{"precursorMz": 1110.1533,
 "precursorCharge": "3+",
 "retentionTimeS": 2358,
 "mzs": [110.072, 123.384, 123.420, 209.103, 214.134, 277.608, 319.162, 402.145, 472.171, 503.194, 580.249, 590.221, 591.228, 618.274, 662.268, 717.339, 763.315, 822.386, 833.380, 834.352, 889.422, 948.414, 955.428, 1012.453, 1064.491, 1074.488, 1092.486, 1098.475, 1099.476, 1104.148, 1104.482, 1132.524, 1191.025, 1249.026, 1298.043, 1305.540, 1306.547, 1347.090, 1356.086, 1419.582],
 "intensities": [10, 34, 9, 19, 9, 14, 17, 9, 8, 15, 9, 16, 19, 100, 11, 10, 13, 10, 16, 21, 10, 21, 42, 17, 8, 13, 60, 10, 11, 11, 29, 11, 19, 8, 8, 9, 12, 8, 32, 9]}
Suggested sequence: HAEQNGPVDGQGDNPGSQAAEHGADTAVPSDGDK - 90%
Modifications: none
Calculated mass: 3327.4260 Da
Mass error: +3.6 ppm
Matched intensity: 60%
Backbone bonds with an ion: 13 of 33
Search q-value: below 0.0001
Assignments: Imm-H 110.072; b2 209.103; y3 319.162; b5 580.249; y6 618.274; y7 717.339; b8 833.380; y9 889.422; b9 948.414; y20++ 955.428; y21++ 1012.453; y23++ 1098.475; parent-H2O+++ 1104.148; parent-NH3+++ 1104.482; y12 1132.524; y25++ 1191.025; y27++ 1298.043; b13 1305.540; b27++ 1306.547; b28-H2O++ 1347.090; b28++ 1356.086; b14 1419.582

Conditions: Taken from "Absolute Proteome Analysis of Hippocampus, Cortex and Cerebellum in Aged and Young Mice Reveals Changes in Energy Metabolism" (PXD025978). Source organism: Mus musculus. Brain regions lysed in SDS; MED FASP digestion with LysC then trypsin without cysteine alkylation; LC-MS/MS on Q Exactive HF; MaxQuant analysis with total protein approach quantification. Sample conditions: strain: C57BL/10J; extract: SDS lysate, MED FASP LysC and trypsin digest. Peptides were generated by digestion with trypsin. For these measurements the instrument was Q Exactive HF and fragmentation was done by HCD.